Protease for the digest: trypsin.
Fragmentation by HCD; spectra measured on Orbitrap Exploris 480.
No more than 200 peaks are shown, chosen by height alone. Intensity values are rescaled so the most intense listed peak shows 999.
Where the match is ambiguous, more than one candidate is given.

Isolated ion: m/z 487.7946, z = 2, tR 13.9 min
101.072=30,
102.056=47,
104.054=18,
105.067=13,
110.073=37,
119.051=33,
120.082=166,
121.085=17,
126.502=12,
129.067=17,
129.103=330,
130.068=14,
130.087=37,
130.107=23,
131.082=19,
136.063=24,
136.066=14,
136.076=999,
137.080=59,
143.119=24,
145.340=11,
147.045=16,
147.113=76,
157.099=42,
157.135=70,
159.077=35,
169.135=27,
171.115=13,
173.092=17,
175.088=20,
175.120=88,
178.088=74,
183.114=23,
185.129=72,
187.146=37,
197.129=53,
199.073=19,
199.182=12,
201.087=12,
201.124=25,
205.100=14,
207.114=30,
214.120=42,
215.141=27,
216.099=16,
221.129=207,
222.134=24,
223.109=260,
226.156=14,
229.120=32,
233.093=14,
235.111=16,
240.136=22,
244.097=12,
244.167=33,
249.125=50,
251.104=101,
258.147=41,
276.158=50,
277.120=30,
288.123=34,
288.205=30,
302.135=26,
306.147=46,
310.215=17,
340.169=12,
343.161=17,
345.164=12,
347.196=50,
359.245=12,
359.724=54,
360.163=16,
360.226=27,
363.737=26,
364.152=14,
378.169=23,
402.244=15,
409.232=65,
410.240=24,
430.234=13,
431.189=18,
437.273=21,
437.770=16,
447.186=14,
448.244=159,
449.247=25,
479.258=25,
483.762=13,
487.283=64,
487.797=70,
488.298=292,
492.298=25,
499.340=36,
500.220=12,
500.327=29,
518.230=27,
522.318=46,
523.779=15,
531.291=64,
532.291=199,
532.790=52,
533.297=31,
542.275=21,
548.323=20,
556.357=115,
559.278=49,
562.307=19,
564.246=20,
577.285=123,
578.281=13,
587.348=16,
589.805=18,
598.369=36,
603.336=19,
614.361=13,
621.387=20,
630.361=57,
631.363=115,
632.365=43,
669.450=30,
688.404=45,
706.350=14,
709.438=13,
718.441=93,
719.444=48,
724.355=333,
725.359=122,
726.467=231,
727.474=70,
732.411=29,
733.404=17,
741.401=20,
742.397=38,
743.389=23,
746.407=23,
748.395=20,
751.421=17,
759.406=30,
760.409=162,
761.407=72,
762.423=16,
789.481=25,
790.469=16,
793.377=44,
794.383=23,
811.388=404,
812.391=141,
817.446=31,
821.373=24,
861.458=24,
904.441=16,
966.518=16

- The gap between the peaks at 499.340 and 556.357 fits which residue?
  gap=57.017; residue=glycine (G); residue mass=57.021

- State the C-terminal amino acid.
  The residue is lysine (K).

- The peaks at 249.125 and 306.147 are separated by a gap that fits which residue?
  It works out to 57.022, which fits glycine (G) (residue mass 57.021).

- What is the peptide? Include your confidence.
  TFGLGPVRK
Probability: 0.99

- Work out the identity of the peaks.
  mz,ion
129.103,y(1)-H2O
726.467,y(7)
221.129,a(2)
120.082,immonium F
556.357,y(5)
147.113,y(1)
487.797,p^2
727.474,y(7) isotope
249.125,b(2)
306.147,b(3)
130.087,y(1)-NH3
499.340,y(4)
669.450,y(6)
363.737,y(7)^2
222.134,a(2) isotope
130.107,y(1)-H2O isotope
437.273,y(8)^2
121.085,immonium F isotope
709.438,y(7)-NH3
Likely co-fragmented peptide: GGVEVENLR, 2+, precursor 486.76. Ions: y(1) 175.120, b(3) 214.120, y(2) 288.205, b(4) 343.161, y(4) 531.291, y(5) 630.361, y(6) 759.406